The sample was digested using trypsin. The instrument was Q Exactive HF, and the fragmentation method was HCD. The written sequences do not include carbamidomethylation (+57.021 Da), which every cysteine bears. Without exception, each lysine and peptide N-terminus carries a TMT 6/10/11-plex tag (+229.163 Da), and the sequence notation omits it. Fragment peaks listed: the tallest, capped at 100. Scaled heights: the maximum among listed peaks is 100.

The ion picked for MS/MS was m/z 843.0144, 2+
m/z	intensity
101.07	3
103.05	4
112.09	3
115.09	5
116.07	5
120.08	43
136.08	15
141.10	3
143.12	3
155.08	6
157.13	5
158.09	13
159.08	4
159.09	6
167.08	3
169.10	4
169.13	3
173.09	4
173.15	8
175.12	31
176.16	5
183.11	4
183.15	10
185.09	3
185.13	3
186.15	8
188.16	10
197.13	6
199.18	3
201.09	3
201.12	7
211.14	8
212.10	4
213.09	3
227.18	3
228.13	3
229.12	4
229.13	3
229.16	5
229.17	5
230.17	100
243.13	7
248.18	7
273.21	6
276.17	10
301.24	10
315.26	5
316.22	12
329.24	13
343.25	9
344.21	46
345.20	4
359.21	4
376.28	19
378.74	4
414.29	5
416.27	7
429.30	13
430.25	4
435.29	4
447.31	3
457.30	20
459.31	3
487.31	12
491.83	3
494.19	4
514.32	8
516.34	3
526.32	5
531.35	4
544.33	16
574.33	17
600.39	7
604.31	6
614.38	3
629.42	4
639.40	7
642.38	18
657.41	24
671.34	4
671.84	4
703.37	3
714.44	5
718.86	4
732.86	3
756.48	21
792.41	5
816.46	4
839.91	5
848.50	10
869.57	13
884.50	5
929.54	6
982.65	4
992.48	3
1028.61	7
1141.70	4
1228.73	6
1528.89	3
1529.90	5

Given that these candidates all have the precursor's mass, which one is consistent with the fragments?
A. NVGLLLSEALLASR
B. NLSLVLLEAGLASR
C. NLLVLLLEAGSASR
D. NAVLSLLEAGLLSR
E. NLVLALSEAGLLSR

B
The b and y ion matches total 2 for A, 15 for B, 4 for C, 4 for D and 4 for E.

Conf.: secure
Matched peaks: 112.09 -> imm(R-NH3), 158.09 -> y1-NH3+, 175.12 -> y1+, 230.17 -> intact tag, 316.22 -> a1+, 344.21 -> b1+, 429.30 -> a2+, 457.30 -> b2+, 516.34 -> a3+, 526.32 -> b3-H2O+, 544.33 -> b3+, 574.33 -> y6+, 629.42 -> a4+, 639.40 -> b4-H2O+, 657.41 -> b4+, 703.37 -> y7+, 756.48 -> b5+, 816.46 -> y8+, 869.57 -> b6+, 929.54 -> y9+, 982.65 -> b7+, 1028.61 -> y10+, 1141.70 -> y11+, 1228.73 -> y12+